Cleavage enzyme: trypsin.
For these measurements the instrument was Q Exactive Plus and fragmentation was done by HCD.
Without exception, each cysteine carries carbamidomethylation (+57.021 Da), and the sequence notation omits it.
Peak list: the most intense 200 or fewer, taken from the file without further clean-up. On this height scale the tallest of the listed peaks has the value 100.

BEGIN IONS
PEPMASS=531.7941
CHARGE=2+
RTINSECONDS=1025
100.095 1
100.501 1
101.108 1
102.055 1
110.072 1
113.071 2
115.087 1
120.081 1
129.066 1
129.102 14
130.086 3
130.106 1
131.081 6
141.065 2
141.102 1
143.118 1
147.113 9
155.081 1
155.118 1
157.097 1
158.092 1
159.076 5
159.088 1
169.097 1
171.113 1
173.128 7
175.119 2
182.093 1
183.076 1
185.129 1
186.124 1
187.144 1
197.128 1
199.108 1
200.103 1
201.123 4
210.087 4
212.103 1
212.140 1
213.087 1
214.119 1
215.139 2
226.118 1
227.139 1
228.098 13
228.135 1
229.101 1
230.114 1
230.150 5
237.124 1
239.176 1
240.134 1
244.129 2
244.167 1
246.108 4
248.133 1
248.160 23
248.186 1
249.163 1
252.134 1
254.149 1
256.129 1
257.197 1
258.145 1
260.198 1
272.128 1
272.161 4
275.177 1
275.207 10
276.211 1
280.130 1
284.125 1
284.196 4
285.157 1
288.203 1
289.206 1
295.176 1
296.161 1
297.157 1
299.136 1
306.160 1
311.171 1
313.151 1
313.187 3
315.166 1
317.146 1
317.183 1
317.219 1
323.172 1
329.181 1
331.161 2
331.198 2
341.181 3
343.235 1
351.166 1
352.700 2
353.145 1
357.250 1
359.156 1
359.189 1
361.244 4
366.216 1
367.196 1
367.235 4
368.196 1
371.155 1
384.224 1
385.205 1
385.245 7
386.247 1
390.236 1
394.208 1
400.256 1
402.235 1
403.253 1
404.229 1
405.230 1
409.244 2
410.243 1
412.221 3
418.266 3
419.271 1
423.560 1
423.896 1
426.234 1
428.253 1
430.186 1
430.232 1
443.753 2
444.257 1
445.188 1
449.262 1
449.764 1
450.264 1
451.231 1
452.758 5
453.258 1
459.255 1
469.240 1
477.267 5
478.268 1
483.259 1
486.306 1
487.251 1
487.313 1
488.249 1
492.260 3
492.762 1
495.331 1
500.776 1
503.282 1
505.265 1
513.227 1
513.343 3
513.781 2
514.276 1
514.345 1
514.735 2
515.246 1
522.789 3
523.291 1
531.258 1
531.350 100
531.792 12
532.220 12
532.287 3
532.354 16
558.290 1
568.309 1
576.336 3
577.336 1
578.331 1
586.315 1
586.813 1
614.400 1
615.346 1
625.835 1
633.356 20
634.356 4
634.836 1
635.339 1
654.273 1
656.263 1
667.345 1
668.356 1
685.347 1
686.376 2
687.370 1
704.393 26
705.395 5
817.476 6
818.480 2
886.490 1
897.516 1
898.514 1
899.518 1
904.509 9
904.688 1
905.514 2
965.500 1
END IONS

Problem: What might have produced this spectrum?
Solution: GTSLAGVSDKK
Assignment confidence: 0.99
Alternative assignments: none in contention

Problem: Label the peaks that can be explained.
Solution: Imm-K = 101.11, int. AG = 129.07, y1-H2O = 129.10, y1-NH3 = 130.09, y1-H2O iso1 = 130.11, a2 = 131.08, b2-H2O = 141.07, y1 = 147.11, int. GV = 157.10, b2 = 159.08, int. SL-CO = 173.13, int. LA = 185.13, int. SL = 201.12, b3-H2O = 228.10, int. AGV = 228.14, b3-H2O iso1 = 229.10, int. DK = 244.13, b3 = 246.11, int. SLA-H2O = 254.15, y2-H2O = 257.20, int. SLA = 272.16, y2 = 275.21, y2 iso1 = 276.21, int. SDK-H2O = 313.15, int. AGVS = 315.17, y6(2+) = 317.18, int. SLAG = 329.18, int. SDK = 331.16, a4 = 331.20, b4-H2O = 341.18, y7(2+) = 352.70, int. GVSD = 359.16, b4 = 359.19, y3 = 390.24, a5 = 402.24, y8(2+) = 409.24, b5-H2O = 412.22, b5 = 430.23, y9-H2O(2+) = 443.75, y9-H2O(2+) iso1 = 444.26, y9(2+) = 452.76, y9(2+) iso1 = 453.26, y4-H2O = 459.26, b6-H2O = 469.24, y4 = 477.27, y4 iso1 = 478.27, b6 = 487.25, y10(2+) = 503.28, parent-H2O(2+) = 522.79, parent-H2O(2+) iso1 = 523.29, parent(2+) = 531.79, b7-H2O = 568.31, y5 = 576.34, y5 iso1 = 577.34, b7 = 586.32, y6-H2O = 615.35, y6 = 633.36, y6 iso1 = 634.36, y7-H2O = 686.38, y7-NH3 = 687.37, y7 = 704.39, y7 iso1 = 705.40, y8 = 817.48, y8 iso1 = 818.48, y9-H2O = 886.49, y9 = 904.51, y9 iso1 = 905.51